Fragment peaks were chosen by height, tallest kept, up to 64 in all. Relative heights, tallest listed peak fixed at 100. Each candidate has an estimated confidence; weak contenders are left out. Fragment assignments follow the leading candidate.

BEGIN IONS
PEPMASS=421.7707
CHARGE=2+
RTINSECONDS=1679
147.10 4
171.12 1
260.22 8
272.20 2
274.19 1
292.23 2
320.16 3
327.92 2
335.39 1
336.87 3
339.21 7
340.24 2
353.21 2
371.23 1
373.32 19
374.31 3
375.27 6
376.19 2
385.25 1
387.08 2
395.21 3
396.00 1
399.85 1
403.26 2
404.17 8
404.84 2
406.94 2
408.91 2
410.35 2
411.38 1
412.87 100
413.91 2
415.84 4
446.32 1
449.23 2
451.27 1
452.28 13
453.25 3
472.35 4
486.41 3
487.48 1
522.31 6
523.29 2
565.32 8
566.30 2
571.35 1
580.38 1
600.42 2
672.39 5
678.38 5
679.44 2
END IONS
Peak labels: 147.10 = y1, 260.22 = y2, 373.32 = y3, 486.41 = y4, 600.42 = y5, 339.21 = b3-H2O, 452.28 = b4-H2O, 565.32 = b5-H2O, 678.38 = b6-H2O, 412.87 = precursor-H2O++, 374.31 = y3 isotope, 487.48 = y4 isotope
Suggested sequence: ELNLLIK (95%)
Modifications: none
Chemical formula: C39H71N9O11
Error: -0.5 ppm
Measured neutral mass: 841.527 Da

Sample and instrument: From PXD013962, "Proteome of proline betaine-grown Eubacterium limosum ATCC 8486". The specimen is from Eubacterium limosum. Sample conditions: strain: ATCC 8486; material: cells; medium: defined medium with 50 mM proline betaine; treatment: growth substrate proline betaine. Proteins were subjected to digestion with trypsin. The instrument in this experiment was Orbitrap Fusion. MS2 resolution: low (0.5 m/z tolerance).